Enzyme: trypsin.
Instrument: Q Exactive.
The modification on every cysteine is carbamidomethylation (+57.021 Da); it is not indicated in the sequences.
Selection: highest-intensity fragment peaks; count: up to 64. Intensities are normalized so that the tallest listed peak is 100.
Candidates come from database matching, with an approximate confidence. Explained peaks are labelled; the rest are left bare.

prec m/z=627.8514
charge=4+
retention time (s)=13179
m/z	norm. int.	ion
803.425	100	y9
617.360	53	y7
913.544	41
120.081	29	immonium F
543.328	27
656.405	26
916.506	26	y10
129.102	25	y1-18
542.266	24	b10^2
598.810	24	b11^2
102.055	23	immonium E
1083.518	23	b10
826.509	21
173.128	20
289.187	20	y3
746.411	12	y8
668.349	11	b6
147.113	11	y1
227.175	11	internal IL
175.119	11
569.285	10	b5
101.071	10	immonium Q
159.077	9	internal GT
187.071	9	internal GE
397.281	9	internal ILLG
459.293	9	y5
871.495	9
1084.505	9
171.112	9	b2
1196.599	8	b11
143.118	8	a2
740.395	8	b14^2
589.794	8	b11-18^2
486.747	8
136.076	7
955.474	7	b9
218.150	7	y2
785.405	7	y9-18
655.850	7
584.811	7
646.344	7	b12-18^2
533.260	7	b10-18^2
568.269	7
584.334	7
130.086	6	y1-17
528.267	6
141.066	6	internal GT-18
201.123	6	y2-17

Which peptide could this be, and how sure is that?
* LGHNFVGTEQILLGLIGEGTGIAAK: 99%

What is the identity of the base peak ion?
The peak at m/z 803.425 is assigned to y9, which represents the last 9 residues (GEGTGIAAK), charge 1+.

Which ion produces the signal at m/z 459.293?
Assignment for m/z 459.293: y5, i.e. the last 5 residues (GIAAK), charge 1+.

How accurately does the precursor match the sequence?
Using the theoretical m/z of 627.8510, one obtains an error of +0.7 ppm.